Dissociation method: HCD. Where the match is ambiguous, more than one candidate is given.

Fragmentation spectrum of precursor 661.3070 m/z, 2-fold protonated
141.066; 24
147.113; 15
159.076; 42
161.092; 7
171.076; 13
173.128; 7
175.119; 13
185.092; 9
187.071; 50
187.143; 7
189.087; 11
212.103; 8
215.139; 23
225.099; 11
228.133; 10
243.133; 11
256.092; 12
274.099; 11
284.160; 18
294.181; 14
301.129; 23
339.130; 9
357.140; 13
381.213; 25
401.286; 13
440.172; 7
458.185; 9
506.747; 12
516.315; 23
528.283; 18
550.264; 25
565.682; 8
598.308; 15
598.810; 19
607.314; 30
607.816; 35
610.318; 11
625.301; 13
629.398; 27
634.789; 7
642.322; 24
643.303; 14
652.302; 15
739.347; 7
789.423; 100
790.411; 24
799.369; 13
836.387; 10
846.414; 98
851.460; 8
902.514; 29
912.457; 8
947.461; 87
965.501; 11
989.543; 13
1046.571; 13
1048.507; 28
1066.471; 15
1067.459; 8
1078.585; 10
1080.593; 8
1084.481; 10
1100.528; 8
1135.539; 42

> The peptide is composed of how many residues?
A total of 12 residues.

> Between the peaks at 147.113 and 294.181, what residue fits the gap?
The gap amounts to 147.068; the matching residue is phenylalanine (F) at residue mass 147.068.

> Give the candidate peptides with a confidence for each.
GESTTGFNFSFK (very high)

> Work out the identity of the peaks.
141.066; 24 [unassigned]
147.113; 15 [y1]
159.076; 42 [a2]
161.092; 7 [internal ST-CO]
171.076; 13 [internal ST-H2O]
173.128; 7 [unassigned]
175.119; 13 [unassigned]
185.092; 9 [unassigned]
187.071; 50 [b2]
187.143; 7 [unassigned]
189.087; 11 [internal ST]
212.103; 8 [unassigned]
215.139; 23 [unassigned]
225.099; 11 [unassigned]
228.133; 10 [unassigned]
243.133; 11 [unassigned]
256.092; 12 [b3-H2O]
274.099; 11 [unassigned]
284.160; 18 [unassigned]
294.181; 14 [y2]
301.129; 23 [unassigned]
339.130; 9 [unassigned]
357.140; 13 [b4-H2O]
381.213; 25 [y3]
401.286; 13 [unassigned]
440.172; 7 [unassigned]
458.185; 9 [b5-H2O]
506.747; 12 [unassigned]
516.315; 23 [unassigned]
528.283; 18 [y4]
550.264; 25 [unassigned]
565.682; 8 [unassigned]
598.308; 15 [unassigned]
598.810; 19 [unassigned]
607.314; 30 [unassigned]
607.816; 35 [unassigned]
610.318; 11 [unassigned]
625.301; 13 [y5-NH3]
629.398; 27 [unassigned]
634.789; 7 [unassigned]
642.322; 24 [y5]
643.303; 14 [unassigned]
652.302; 15 [precursor-H2O²⁺]
739.347; 7 [unassigned]
789.423; 100 [unassigned]
790.411; 24 [unassigned]
799.369; 13 [unassigned]
836.387; 10 [unassigned]
846.414; 98 [y7]
851.460; 8 [unassigned]
902.514; 29 [unassigned]
912.457; 8 [unassigned]
947.461; 87 [y8]
965.501; 11 [unassigned]
989.543; 13 [unassigned]
1046.571; 13 [unassigned]
1048.507; 28 [y9]
1066.471; 15 [unassigned]
1067.459; 8 [unassigned]
1078.585; 10 [unassigned]
1080.593; 8 [unassigned]
1084.481; 10 [unassigned]
1100.528; 8 [unassigned]
1135.539; 42 [y10]